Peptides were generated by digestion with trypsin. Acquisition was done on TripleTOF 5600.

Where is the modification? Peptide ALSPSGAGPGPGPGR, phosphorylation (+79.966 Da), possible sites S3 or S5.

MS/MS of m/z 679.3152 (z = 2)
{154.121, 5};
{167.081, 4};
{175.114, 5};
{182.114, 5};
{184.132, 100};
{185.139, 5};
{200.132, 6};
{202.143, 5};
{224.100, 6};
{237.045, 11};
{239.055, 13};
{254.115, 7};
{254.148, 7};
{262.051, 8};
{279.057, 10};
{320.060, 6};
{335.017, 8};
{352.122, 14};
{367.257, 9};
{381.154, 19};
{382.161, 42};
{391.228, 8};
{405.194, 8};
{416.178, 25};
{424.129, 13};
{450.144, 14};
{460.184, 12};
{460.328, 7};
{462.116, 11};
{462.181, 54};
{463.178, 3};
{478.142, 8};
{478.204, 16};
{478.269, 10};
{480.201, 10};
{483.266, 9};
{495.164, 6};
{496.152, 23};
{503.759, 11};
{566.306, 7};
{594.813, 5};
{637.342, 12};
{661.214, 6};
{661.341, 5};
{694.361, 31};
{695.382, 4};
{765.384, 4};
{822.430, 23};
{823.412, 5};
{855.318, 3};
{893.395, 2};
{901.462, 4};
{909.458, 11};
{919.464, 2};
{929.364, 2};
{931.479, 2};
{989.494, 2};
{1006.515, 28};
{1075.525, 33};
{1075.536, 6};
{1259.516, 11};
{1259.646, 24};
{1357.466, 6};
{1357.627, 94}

The modification is placed on S3, which gives ALS[+79.9663]PSGAGPGPGPGR. Looking at b3 at 352.122, y11 at 909.458 and y12 at 1006.515, the match is with S3, not with S5.

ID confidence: 99%
Labelled peaks: 254.15 is b3-H3PO4, 352.12 is b3, 483.27 is y5, 503.76 is y12^2, 594.81 is y14-H3PO4^2, 637.34 is y7, 694.36 is y8, 822.43 is y10, 909.46 is y11, 931.48 is b12-H3PO4, 989.49 is y12-NH3, 1006.52 is y12, 1075.53 is y13-H3PO4, 1357.63 is precursor